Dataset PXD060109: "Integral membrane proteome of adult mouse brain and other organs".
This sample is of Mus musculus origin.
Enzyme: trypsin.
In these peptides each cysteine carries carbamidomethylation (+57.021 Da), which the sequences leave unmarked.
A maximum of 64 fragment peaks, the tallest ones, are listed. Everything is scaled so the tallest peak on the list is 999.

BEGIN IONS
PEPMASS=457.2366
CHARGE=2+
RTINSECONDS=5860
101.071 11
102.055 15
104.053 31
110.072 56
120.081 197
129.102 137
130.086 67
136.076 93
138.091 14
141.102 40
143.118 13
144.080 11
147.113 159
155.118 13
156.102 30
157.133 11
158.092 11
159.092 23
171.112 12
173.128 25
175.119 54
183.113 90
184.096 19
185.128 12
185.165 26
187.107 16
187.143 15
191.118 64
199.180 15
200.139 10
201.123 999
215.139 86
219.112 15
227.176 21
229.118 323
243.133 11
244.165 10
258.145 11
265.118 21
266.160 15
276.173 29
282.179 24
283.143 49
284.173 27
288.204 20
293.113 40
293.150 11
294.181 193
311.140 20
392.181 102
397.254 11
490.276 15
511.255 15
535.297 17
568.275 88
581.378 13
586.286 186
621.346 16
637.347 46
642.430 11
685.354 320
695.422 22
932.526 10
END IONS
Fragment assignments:
m/z 147.113: y1 +K
m/z 294.181: y2 +F
m/z 586.286: y4 +EY
m/z 685.354: y5 +V
m/z 229.118: b2 +DL
m/z 129.102: y1-H2O
m/z 130.086: y1-NH3
m/z 276.173: y2-H2O
m/z 568.275: y4-H2O
m/z 201.123: a2
m/z 265.118: EY-CO internal
m/z 283.143: YF-CO internal
m/z 293.113: EY internal
m/z 311.140: YF internal
m/z 392.181: VEY internal
m/z 102.055: imm E
m/z 120.081: imm F
m/z 136.076: imm Y
Sequences that fit:
1) DLVEYFK (0.90)
Theoretical neutral mass: 912.4593 Da
Mass error: -0.7 ppm
Source protein: Atlastin-2 (Atl2, Q6PA06)
Residues: 351-357
Species: Mus musculus
Order not fixed by the main ion series: D1-L2, E4-Y5